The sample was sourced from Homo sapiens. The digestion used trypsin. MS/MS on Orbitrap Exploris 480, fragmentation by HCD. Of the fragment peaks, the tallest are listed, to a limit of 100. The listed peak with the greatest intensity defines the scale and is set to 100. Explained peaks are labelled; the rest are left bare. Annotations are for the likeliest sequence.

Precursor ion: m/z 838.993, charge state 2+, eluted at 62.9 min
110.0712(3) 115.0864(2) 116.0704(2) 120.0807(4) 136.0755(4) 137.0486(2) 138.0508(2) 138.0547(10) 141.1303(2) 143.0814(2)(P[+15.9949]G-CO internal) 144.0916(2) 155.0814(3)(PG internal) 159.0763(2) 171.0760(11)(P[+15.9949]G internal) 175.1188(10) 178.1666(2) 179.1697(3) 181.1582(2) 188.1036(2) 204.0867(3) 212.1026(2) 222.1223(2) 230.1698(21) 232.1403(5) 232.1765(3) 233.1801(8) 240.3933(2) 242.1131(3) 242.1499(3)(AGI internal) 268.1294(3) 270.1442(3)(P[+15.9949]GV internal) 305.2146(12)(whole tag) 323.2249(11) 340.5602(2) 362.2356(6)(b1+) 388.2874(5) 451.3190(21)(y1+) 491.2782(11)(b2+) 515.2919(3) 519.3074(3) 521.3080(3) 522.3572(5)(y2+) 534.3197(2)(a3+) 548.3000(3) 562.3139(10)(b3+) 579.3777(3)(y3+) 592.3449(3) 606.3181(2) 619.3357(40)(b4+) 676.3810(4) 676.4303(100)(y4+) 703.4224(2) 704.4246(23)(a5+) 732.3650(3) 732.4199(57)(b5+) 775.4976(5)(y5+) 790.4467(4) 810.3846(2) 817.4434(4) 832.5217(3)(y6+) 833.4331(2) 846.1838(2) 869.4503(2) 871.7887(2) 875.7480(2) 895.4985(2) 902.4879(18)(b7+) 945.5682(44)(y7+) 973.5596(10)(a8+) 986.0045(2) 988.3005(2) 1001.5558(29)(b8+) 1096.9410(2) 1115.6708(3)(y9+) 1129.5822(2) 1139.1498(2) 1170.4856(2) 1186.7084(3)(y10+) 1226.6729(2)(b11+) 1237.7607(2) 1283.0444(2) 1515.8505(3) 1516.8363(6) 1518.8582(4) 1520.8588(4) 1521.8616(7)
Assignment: [+304.2071]-GEAGIP[+15.9949]GVPGAK[+304.2071]
Conf.: 0.90
Theoretical neutral mass: 1675.9754 Da | Share of listed intensity explained: 68% | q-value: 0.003 | Protein match: Collagen alpha-1(III) chain (COL3A1, P02461) | Residues: 450-461 | Organism: Homo sapiens | Observed mass: 1675.971 Da | Order not shown by the fragments: none